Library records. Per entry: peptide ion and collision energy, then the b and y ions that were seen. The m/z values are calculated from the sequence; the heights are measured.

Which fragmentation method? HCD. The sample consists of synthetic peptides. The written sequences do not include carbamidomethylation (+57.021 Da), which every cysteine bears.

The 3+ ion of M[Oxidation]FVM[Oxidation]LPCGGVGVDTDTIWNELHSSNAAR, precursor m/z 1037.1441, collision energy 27
m/z 175.119 int 0.06 annotation y1
m/z 295.111 int 0.12 annotation b2
m/z 394.180 int 0.20 annotation b3
m/z 541.215 int 0.18 annotation b4
m/z 605.300 int 0.06 annotation y6
m/z 642.808 int 0.03 annotation y11^2+
m/z 654.299 int 0.19 annotation b5
m/z 742.359 int 0.08 annotation y7
m/z 855.443 int 0.05 annotation y8
m/z 915.424 int 0.04 annotation y16^2+
m/z 964.958 int 0.03 annotation y17^2+
m/z 984.486 int 0.03 annotation y9
m/z 993.469 int 0.08 annotation y18^2+
m/z 1098.529 int 0.05 annotation y10
m/z 1100.025 int 0.07 annotation y21^2+
m/z 1180.040 int 0.06 annotation y22^2+
m/z 1228.567 int 1.00 annotation y23^2+
m/z 1284.608 int 0.08 annotation y11
m/z 1285.109 int 0.15 annotation y24^2+
m/z 1358.626 int 0.13 annotation y25^2+
m/z 1397.692 int 0.03 annotation y12
m/z 1498.740 int 0.04 annotation y13
m/z 1714.814 int 0.04 annotation y15
m/z 1985.931 int 0.03 annotation y18

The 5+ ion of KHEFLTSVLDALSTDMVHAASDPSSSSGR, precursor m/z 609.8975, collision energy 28
m/z 232.140 int 0.05 annotation y2
m/z 247.122 int 0.09 annotation y5^2+
m/z 266.161 int 0.03 annotation b2
m/z 319.172 int 0.25 annotation y3
m/z 328.182 int 0.03 annotation b5^2+
m/z 339.164 int 0.42 annotation y7^2+
m/z 378.706 int 0.03 annotation b6^2+
m/z 406.204 int 0.50 annotation y4
m/z 422.222 int 0.08 annotation b7^2+
m/z 471.756 int 0.34 annotation b8^2+
m/z 493.237 int 1.00 annotation y5
m/z 528.298 int 0.22 annotation b9^2+
m/z 579.760 int 0.07 annotation y12^2+
m/z 580.269 int 0.29 annotation y6
m/z 585.811 int 0.45 annotation b10^2+
m/z 621.330 int 0.69 annotation b11^2+
m/z 655.356 int 0.09 annotation b5
m/z 677.321 int 0.20 annotation y7
m/z 677.872 int 0.35 annotation b12^2+
m/z 694.815 int 0.03 annotation y14^2+
m/z 721.388 int 0.12 annotation b13^2+
m/z 752.328 int 0.07 annotation y15^2+
m/z 756.404 int 0.04 annotation b6
m/z 792.348 int 0.03 annotation y8
m/z 802.852 int 0.15 annotation y16^2+
m/z 843.436 int 0.15 annotation b7
m/z 846.368 int 0.39 annotation y17^2+
m/z 902.910 int 0.09 annotation y18^2+
m/z 942.504 int 0.32 annotation b8
m/z 1055.588 int 0.04 annotation b9
m/z 1170.615 int 0.04 annotation b10
m/z 1185.076 int 0.06 annotation b22^2+
m/z 1241.652 int 0.08 annotation b11

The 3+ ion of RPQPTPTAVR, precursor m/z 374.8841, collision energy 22
m/z 175.119 int 0.03 annotation y1
m/z 191.614 int 0.03 annotation b3^2+
m/z 240.140 int 0.10 annotation b4^2+
m/z 254.161 int 0.36 annotation b2
m/z 272.166 int 0.24 annotation y5^2+
m/z 274.187 int 0.02 annotation y2
m/z 290.664 int 0.29 annotation b5^2+
m/z 345.224 int 0.07 annotation y3
m/z 371.216 int 0.01 annotation y7^2+
m/z 382.220 int 0.42 annotation b3
m/z 389.714 int 0.01 annotation b7^2+
m/z 446.272 int 0.11 annotation y4
m/z 543.325 int 1.00 annotation y5
m/z 580.320 int 0.14 annotation b5
m/z 644.373 int 0.02 annotation y6
m/z 741.425 int 0.01 annotation y7

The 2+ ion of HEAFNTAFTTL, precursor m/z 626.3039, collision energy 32
m/z 132.102 int 0.12 annotation y1
m/z 233.150 int 0.71 annotation y2
m/z 267.109 int 0.26 annotation b2
m/z 300.132 int 0.02 annotation b5^2+
m/z 334.197 int 0.10 annotation y3
m/z 338.146 int 0.12 annotation b3
m/z 350.656 int 0.22 annotation b6^2+
m/z 386.175 int 0.14 annotation b7^2+
m/z 459.709 int 0.03 annotation b8^2+
m/z 481.266 int 0.03 annotation y4
m/z 485.214 int 0.12 annotation b4
m/z 510.233 int 0.10 annotation b9^2+
m/z 599.257 int 0.20 annotation b5
m/z 700.305 int 0.42 annotation b6
m/z 771.342 int 1.00 annotation b7
m/z 918.410 int 0.47 annotation b8
m/z 1019.458 int 0.14 annotation b9
m/z 1120.506 int 0.02 annotation b10

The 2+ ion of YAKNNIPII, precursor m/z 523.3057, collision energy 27
m/z 132.102 int 0.23 annotation y1
m/z 235.108 int 0.09 annotation b2
m/z 245.186 int 0.13 annotation y2
m/z 342.239 int 0.93 annotation y3
m/z 352.690 int 0.10 annotation b6^2+
m/z 363.203 int 0.02 annotation b3
m/z 401.216 int 0.47 annotation b7^2+
m/z 455.323 int 0.02 annotation y4
m/z 457.758 int 0.07 annotation b8^2+
m/z 477.246 int 0.04 annotation b4
m/z 591.289 int 0.16 annotation b5
m/z 704.373 int 1.00 annotation b6
m/z 801.425 int 0.12 annotation b7
m/z 811.504 int 0.12 annotation y7
m/z 882.541 int 0.05 annotation y8
m/z 914.509 int 0.24 annotation b8

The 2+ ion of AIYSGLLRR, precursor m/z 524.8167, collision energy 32
m/z 175.119 int 1.00 annotation y1
m/z 185.128 int 0.24 annotation b2
m/z 432.756 int 0.45 annotation y7^2+
m/z 489.298 int 0.14 annotation y8^2+
m/z 701.442 int 0.14 annotation y6
m/z 864.505 int 0.20 annotation y7
m/z 874.515 int 0.18 annotation b8

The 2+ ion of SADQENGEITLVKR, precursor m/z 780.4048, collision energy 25
m/z 159.076 int 0.12 annotation b2
m/z 175.119 int 0.40 annotation y1
m/z 274.103 int 0.17 annotation b3
m/z 303.214 int 0.45 annotation y2
m/z 402.162 int 0.22 annotation b4
m/z 402.282 int 0.33 annotation y3
m/z 515.306 int 0.06 annotation y9^2+
m/z 515.366 int 0.17 annotation y4
m/z 531.205 int 0.30 annotation b5
m/z 579.828 int 0.09 annotation y10^2+
m/z 616.414 int 0.49 annotation y5
m/z 643.857 int 0.84 annotation y11^2+
m/z 645.247 int 0.09 annotation b6
m/z 693.349 int 0.08 annotation b13^2+
m/z 701.370 int 0.99 annotation y12^2+
m/z 702.269 int 0.03 annotation b7
m/z 729.498 int 0.47 annotation y6
m/z 736.889 int 0.13 annotation y13^2+
m/z 831.312 int 0.11 annotation b8
m/z 858.541 int 0.15 annotation y7
m/z 915.562 int 0.61 annotation y8
m/z 944.396 int 0.10 annotation b9
m/z 1029.605 int 1.00 annotation y9
m/z 1045.443 int 0.05 annotation b10
m/z 1158.527 int 0.04 annotation b11
m/z 1158.648 int 0.59 annotation y10
m/z 1257.596 int 0.08 annotation b12
m/z 1286.706 int 0.05 annotation y11
m/z 1401.733 int 0.06 annotation y12

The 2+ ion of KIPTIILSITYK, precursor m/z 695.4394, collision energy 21
m/z 147.113 int 0.01 annotation y1
m/z 242.186 int 0.35 annotation b2
m/z 411.224 int 0.01 annotation y3
m/z 524.308 int 0.01 annotation y4
m/z 553.371 int 0.02 annotation b5
m/z 574.850 int 0.82 annotation y10^2+
m/z 611.340 int 0.01 annotation y5
m/z 631.392 int 0.25 annotation y11^2+
m/z 724.424 int 0.04 annotation y6
m/z 779.539 int 0.01 annotation b7
m/z 837.508 int 0.07 annotation y7
m/z 1051.640 int 0.01 annotation y9
m/z 1148.693 int 1.00 annotation y10
m/z 1261.777 int 0.07 annotation y11

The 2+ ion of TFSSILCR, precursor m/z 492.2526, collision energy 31
m/z 175.119 int 0.10 annotation y1
m/z 249.123 int 0.16 annotation b2
m/z 281.163 int 0.01 annotation y4^2+
m/z 335.150 int 0.04 annotation y2
m/z 336.155 int 0.02 annotation b3
m/z 423.187 int 0.01 annotation b4
m/z 448.234 int 0.15 annotation y3
m/z 561.318 int 0.09 annotation y4
m/z 648.350 int 0.19 annotation y5
m/z 649.356 int 0.03 annotation b6
m/z 735.382 int 1.00 annotation y6
m/z 882.450 int 0.04 annotation y7

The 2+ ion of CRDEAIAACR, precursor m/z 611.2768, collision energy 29
m/z 175.119 int 1.00 annotation y1
m/z 317.139 int 0.18 annotation b2
m/z 335.150 int 0.38 annotation y2
m/z 406.187 int 0.22 annotation y3
m/z 408.687 int 0.09 annotation b7^2+
m/z 432.166 int 0.45 annotation b3
m/z 477.224 int 0.54 annotation y4
m/z 531.261 int 0.19 annotation y9^2+
m/z 561.209 int 0.40 annotation b4
m/z 590.308 int 0.24 annotation y5
m/z 632.246 int 0.23 annotation b5
m/z 661.345 int 0.78 annotation y6
m/z 745.330 int 0.50 annotation b6
m/z 790.388 int 0.67 annotation y7
m/z 816.367 int 0.48 annotation b7
m/z 887.404 int 0.80 annotation b8
m/z 905.415 int 0.91 annotation y8
m/z 1047.435 int 0.42 annotation b9